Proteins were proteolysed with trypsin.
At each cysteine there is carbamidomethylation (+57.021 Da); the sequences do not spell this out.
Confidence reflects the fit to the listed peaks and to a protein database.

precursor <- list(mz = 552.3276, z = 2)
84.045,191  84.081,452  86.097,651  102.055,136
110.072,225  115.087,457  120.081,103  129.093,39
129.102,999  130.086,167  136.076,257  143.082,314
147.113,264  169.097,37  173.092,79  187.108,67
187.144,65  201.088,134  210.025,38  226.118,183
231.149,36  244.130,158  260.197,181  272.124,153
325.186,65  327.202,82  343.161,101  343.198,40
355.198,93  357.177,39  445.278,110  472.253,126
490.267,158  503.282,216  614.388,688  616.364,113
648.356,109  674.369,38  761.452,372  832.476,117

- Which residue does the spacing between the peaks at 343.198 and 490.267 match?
  The match is phenylalanine (F): gap 147.069, residue mass 147.068.

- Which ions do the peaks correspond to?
  * 147.113 = y1
* 260.197 = y2
* 614.388 = y6
* 761.452 = y7
* 445.278 = y8^2
* 343.198 = b3
* 490.267 = b4
* 129.102 = y1-18
* 130.086 = y1-17
* 325.186 = b3-18
* 472.253 = b4-18
* 187.108 = a2
* 355.198 = PTGV internal
* 84.081 = immonium K-17
* 86.097 = immonium L/I
* 120.081 = immonium F

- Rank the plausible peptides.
  VDKFPTGVLK (0.99)

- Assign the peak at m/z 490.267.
  The peak at m/z 490.267 is b4: the first 4 residues (VDKF), charge 1+.

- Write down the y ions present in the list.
  y1, y2, y6, y7 and y8.

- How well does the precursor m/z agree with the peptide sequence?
  The calculated m/z comes out at 552.3266, for an error of +1.8 ppm.

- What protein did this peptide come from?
  OorB subunit of 2-oxoglutarate:acceptor oxidoreductase (oorB, O68229, Helicobacter pylori), residues 242 to 251; it is shared, with other genes numbering 9.